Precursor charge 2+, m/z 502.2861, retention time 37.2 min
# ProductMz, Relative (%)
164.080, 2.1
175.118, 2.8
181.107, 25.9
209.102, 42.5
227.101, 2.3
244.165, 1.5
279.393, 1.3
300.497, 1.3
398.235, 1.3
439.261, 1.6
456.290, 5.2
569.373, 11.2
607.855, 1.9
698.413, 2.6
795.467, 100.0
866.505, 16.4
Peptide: HAPELPLAR (confident, 99%)
PTMs: none
Elemental formula: C45H74N14O12
Explained intensity: 96%
Bonds covered: 6 of 8
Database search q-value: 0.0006
Observed mass: 1002.558 Da
Stretches of unproven order: P6-A8
Matched peaks:
795.467: y7
209.102: b2
181.107: a2
866.505: y8
569.373: y5
456.290: y4
175.118: y1
698.413: y6
227.101: internal-PE
439.261: y4-17
398.235: y7^2+

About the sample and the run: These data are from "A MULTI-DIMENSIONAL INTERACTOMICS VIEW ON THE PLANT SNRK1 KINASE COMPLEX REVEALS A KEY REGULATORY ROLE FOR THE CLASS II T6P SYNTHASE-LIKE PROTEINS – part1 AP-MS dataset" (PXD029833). The sample under study is from Arabidopsis thaliana. Protein cleavage by trypsin.